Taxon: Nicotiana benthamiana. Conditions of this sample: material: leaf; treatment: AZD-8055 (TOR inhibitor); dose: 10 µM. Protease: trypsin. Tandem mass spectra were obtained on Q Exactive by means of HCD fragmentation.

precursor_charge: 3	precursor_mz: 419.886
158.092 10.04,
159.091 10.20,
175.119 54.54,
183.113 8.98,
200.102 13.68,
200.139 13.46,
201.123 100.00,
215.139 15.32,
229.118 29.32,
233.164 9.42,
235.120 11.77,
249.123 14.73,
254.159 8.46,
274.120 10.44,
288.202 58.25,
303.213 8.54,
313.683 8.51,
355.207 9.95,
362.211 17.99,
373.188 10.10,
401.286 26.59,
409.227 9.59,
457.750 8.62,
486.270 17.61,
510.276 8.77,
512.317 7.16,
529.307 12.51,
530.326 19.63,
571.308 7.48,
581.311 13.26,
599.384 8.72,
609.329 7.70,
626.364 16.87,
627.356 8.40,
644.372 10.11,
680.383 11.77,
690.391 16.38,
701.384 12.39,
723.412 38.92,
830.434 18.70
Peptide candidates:
1. DLAQEGNEIIR	99%
Modifications: none; Intensity explained: 53%; Backbone bonds with an ion: 7 of 10; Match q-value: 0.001; Order not shown by the fragments: D1-L2, A3-Q4, E5-G6
Fragment assignments:
y1-NH3 158.092
y1 175.119
internal AQ 200.102
a2 201.123
b2 229.118
y2 288.202
y5-H2O^2 313.683
y3 401.286
y4-H2O 512.317
y4 530.326
y5-H2O 626.364
y5 644.372
y7 830.434